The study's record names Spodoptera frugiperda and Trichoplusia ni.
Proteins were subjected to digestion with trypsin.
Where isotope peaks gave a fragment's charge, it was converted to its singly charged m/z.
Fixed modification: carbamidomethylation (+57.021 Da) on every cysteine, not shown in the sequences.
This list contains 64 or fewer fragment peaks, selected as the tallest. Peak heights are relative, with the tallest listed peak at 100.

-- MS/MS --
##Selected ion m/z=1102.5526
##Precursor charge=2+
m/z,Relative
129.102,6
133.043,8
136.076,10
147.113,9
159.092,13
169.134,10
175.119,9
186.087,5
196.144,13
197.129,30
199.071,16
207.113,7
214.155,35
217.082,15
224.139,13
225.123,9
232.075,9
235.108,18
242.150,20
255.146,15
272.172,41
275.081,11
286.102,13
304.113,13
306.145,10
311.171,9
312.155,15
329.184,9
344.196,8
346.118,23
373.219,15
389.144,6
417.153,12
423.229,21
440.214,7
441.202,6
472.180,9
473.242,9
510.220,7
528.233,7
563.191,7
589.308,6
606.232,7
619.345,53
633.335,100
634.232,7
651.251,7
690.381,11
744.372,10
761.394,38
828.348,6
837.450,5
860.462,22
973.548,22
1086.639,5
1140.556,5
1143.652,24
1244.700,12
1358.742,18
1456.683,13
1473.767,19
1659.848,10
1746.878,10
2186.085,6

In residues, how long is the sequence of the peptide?
A total of 19 residues.

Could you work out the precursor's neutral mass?
2203.091 Da, obtained as 2 × (m/z − 1.00728).

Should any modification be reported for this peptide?
None to report.

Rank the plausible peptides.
{"QLSESWDNTGLLVQPYTPR": 0.99}

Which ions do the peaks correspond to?
136.076 Imm-Y, 159.092 Imm-W, 175.119 y1, 199.071 int SE-H2O, 214.155 a2, 217.082 int SE, 224.139 b2-H2O, 225.123 b2-NH3, 242.150 b2, 255.146 y2-NH3, 272.172 y2, 286.102 int SES-H2O, 304.113 int SES, 311.171 b3-H2O, 312.155 b3-NH3, 329.184 b3, 373.219 y3, 389.144 int SWD, 440.214 b4-H2O, 441.202 b4-NH3, 528.233 b5-NH3, 633.335 y5, 744.372 y6-NH3, 761.394 y6, 828.348 b7-H2O, 860.462 y7, 973.548 y8, 1086.639 y9, 1143.652 y10, 1244.700 y11, 1358.742 y12, 1473.767 y13, 1659.848 y14, 1746.878 y15

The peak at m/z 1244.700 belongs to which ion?
The ion observed at m/z 1244.700 is y11. It represents the last 11 residues (TGLLVQPYTPR), charge 1+.

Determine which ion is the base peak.
m/z 633.335 is due to y5, that is, the last 5 residues (PYTPR), charge 1+.

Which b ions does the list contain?
b2 and b3.

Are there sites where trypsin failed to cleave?
No missed sites.